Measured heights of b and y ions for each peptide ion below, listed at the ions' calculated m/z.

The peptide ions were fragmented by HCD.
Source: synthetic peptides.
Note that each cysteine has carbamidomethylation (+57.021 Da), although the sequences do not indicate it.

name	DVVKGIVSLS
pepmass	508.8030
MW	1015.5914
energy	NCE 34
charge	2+
106.050(999) "y1";
215.103(738) "b2";
219.134(615) "y2";
306.166(77) "y3";
314.171(261) "b3";
356.224(31) "b7^2+";
399.740(154) "b8^2+";
405.234(31) "y4";
442.266(77) "b4";
456.282(31) "b9^2+";
499.287(261) "b5";
575.340(31) "y6";
612.372(569) "b6";
703.435(108) "y7";
711.440(384) "b7";
798.472(784) "b8";
802.503(184) "y8";
911.556(61) "b9"
$$$$

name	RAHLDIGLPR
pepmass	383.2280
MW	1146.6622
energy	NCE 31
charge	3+
175.119(110) "y1";
183.106(190) "b3^2+";
228.146(100) "b2";
239.648(60) "b4^2+";
272.172(220) "y2";
297.161(779) "b5^2+";
365.204(999) "b3";
382.214(50) "b7^2+";
385.256(70) "y3";
442.277(879) "y4";
478.288(60) "b4";
555.361(500) "y5";
593.315(410) "b5";
670.388(380) "y6";
763.421(60) "b7";
783.472(40) "y7"
$$$$

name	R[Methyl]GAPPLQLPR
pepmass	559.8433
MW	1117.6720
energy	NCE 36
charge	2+
175.119(350) "y1";
228.146(40) "b2";
247.148(549) "b5^2+";
272.172(440) "y2";
299.183(270) "b3";
303.690(300) "b6^2+";
362.229(180) "y6^2+";
367.719(270) "b7^2+";
385.256(150) "y3";
396.235(180) "b4";
410.756(969) "y7^2+";
424.261(40) "b8^2+";
446.274(130) "y8^2+";
513.314(110) "y4";
606.372(769) "b6";
723.451(380) "y6";
734.431(929) "b7";
820.504(999) "y7";
847.515(639) "b8";
891.541(420) "y8";
944.568(100) "b9";
948.562(719) "y9"
$$$$

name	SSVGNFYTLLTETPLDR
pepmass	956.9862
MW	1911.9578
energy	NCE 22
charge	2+
175.119(95) "y1";
290.146(48) "y2";
445.204(95) "b5";
500.283(856) "y4";
592.273(143) "b6";
601.330(619) "y5";
730.373(333) "y6";
755.336(95) "b7";
820.420(95) "y14^2+";
831.421(999) "y7";
856.384(95) "b8";
869.954(143) "y15^2+";
944.505(666) "y8";
969.468(143) "b9";
1057.589(333) "y9";
1082.552(190) "b10";
1158.636(476) "y10";
1183.599(48) "b11";
1312.642(95) "b12";
1321.700(428) "y11";
1413.690(143) "b13";
1468.768(143) "y12"
$$$$

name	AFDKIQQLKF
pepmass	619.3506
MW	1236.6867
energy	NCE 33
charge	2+
166.086(250) "y1";
219.113(420) "b2";
294.181(999) "y2";
334.140(210) "b3";
352.192(70) "b6^2+";
407.265(200) "y3";
416.222(80) "b7^2+";
452.784(190) "y7^2+";
462.235(210) "b4";
510.298(240) "y8^2+";
535.324(190) "y4";
536.811(40) "b9^2+";
575.319(659) "b5";
583.832(210) "y9^2+";
663.382(280) "y5";
703.377(390) "b6";
776.466(370) "y6";
831.436(509) "b7";
904.561(270) "y7";
944.520(410) "b8";
1019.588(519) "y8"
$$$$

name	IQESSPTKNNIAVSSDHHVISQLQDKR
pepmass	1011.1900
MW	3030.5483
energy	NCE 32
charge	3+
175.119(310) "y1";
242.150(470) "b2";
303.214(999) "y2";
371.193(170) "b3";
418.241(40) "y3";
546.299(70) "y4";
550.273(30) "b10^2+";
612.346(130) "y10^2+";
659.383(40) "y5";
680.876(420) "y11^2+";
787.442(60) "y6";
825.421(110) "y14^2+";
874.474(300) "y7";
904.942(90) "b17^2+";
910.474(150) "y16^2+";
967.016(40) "y17^2+";
973.472(330) "b18^2+";
985.495(80) "b9";
987.558(500) "y8";
1023.006(110) "b19^2+";
1024.038(110) "y18^2+";
1079.548(70) "b20^2+";
1081.059(130) "y19^2+";
1086.627(450) "y9";
1145.107(70) "y20^2+";
1212.622(50) "b11";
1223.686(220) "y10";
1244.157(470) "y22^2+";
1283.659(50) "b12";
1287.673(130) "y23^2+";
1331.189(110) "y24^2+";
1365.178(140) "b25^2+";
1429.226(40) "b26^2+";
1649.835(70) "y14";
1671.818(140) "b16"
$$$$

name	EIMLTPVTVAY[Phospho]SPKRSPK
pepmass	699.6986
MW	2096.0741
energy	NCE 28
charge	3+
147.113(70) "y1";
243.134(240) "b2";
244.166(200) "y2";
374.174(90) "b3";
588.306(20) "b5";
606.810(40) "y10^2+";
657.334(130) "y11^2+";
706.869(40) "y12^2+";
755.395(999) "y13^2+";
805.919(470) "y14^2+";
862.461(160) "y15^2+";
927.981(330) "y16^2+";
1042.508(70) "y8";
1113.545(80) "y9";
1313.661(40) "y11"
$$$$

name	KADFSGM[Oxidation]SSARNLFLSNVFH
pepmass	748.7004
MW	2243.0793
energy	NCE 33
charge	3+
156.077(999) "y1";
200.139(40) "b2";
303.145(300) "y2";
315.166(80) "b3";
402.214(30) "y3";
462.235(30) "b4";
516.257(20) "y4";
549.267(10) "b5";
603.289(40) "y5";
634.788(10) "b12^2+";
691.330(40) "b13^2+";
716.373(20) "y6";
746.389(10) "y13^2+";
764.864(50) "b14^2+";
821.406(40) "b15^2+";
848.417(10) "y15^2+";
863.441(20) "y7";
864.922(20) "b16^2+";
891.933(10) "y16^2+";
921.944(90) "b17^2+";
971.478(30) "b18^2+";
1022.981(20) "y18^2+";
1045.012(10) "b19^2+";
1058.500(10) "y19^2+"
$$$$

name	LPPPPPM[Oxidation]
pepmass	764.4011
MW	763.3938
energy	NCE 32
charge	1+
166.053(90) "y1";
211.144(70) "b2";
263.106(130) "y2";
308.197(60) "b3";
360.159(629) "y3";
405.250(80) "b4";
457.212(500) "y4";
502.302(20) "b5";
554.264(999) "y5"
$$$$